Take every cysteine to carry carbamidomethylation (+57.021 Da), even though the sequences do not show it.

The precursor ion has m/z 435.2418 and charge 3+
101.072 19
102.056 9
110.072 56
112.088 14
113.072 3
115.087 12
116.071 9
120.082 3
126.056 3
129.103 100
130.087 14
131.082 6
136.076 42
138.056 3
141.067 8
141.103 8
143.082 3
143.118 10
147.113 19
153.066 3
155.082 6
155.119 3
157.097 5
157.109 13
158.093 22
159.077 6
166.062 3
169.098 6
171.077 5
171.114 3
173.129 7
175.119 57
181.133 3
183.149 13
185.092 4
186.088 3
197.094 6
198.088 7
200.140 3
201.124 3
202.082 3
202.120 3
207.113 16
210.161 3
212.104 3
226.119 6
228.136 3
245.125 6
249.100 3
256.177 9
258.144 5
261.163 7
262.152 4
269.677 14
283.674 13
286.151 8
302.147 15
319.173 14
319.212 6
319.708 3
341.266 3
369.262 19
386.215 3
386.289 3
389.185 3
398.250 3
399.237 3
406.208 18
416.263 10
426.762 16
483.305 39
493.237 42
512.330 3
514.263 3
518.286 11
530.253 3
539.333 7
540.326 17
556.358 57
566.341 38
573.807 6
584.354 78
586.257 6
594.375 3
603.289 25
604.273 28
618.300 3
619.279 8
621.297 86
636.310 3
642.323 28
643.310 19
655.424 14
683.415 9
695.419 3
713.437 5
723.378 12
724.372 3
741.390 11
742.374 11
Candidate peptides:
  RVLNTVQSSGSR (near certain, 99%)
Modified residues: none | Chemical formula: C52H94N20O19 | Calculated monoisotopic mass: 1302.7004 Da | Mass error: +2.4 ppm | Explained intensity: 48% | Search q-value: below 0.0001 | Source protein: Autophagy-related protein 27 (NCU03543, Q1K5D2) | Organism: Neurospora crassa | Precursor neutral mass: 1302.704 Da
Peak assignments: 621.297 is y6 | 584.354 is b5 | 175.119 is y1 | 556.358 is a5 | 493.237 is y5 | 483.305 is b4 | 566.341 is b5-H2O | 604.273 is y6-NH3 | 603.289 is y6-H2O | 158.093 is y1-NH3 | 101.072 is imm Q | 369.262 is b3 | 406.208 is y4 | 302.147 is y3-NH3 | 319.173 is y3 | 112.088 is imm R-NH3 | 655.424 is a6 | 157.109 is y1-H2O | 283.674 is b5-H2O^2 | 256.177 is b2 | 683.415 is b6 | 245.125 is y2-NH3 | 262.152 is y2 | 341.266 is a3

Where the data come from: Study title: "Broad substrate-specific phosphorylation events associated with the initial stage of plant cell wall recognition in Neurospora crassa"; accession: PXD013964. The sample is from Neurospora crassa. The sample: strain: FGSC 2489; genotype: wild type; medium: Vogel's salts, pre-grown on 2% sucrose; treatment: D-xylose; dose: 2 mM; time: 2 minute. Cleaved with trypsin. Instrument | Q Exactive.